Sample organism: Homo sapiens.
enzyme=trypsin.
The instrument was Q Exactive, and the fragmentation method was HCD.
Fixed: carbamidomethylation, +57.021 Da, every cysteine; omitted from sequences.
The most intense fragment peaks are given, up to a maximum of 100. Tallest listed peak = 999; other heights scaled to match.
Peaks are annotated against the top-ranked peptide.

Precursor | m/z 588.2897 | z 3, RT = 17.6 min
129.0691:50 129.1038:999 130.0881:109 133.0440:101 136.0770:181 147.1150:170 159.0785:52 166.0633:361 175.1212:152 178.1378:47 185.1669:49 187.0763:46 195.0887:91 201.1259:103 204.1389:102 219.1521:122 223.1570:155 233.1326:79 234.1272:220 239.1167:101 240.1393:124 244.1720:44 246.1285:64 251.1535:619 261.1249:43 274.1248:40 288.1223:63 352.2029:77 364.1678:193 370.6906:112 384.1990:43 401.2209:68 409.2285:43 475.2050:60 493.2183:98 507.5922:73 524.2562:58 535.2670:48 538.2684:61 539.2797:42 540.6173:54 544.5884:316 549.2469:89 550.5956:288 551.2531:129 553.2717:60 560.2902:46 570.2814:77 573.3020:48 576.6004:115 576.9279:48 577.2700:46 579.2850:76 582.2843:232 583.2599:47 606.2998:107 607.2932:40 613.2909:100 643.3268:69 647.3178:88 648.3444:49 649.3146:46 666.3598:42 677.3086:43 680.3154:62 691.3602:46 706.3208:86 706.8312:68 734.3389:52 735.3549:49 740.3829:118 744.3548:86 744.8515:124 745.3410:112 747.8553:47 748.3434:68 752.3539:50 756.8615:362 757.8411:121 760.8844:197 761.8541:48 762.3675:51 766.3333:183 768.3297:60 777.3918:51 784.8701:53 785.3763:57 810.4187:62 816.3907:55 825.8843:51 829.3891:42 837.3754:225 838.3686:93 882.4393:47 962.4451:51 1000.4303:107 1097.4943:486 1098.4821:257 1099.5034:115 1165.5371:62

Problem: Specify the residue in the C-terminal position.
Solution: The residue is lysine (K).

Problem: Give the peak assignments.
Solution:
m/z 147.12: y1
m/z 204.14: y2
m/z 364.17: y3
m/z 493.22: y4
m/z 606.30: y5
m/z 766.33: y6
m/z 837.38: y7
m/z 1000.43: y8
m/z 1097.49: y9
m/z 549.25: y9^2
m/z 613.29: y10^2
m/z 706.32: y12^2
m/z 756.86: y13^2
m/z 550.60: y14^3
m/z 251.15: b2
m/z 352.20: b3
m/z 409.23: b4
m/z 538.27: b5
m/z 666.36: b6
m/z 579.29: b10^2
m/z 129.10: y1-H2O
m/z 130.09: y1-NH3
m/z 475.21: y4-H2O
m/z 747.86: y13-H2O^2
m/z 748.34: y13-NH3^2
m/z 816.39: y14-H2O^2
m/z 648.34: b6-H2O
m/z 570.28: b10-H2O^2
m/z 223.16: a2
m/z 582.28: precursor-H2O^3
m/z 288.12: int TGE
m/z 133.04: imm(C(cam))
m/z 136.08: imm(Y)

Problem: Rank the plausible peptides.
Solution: IHTGEKPYACLECGK [very high, 99%]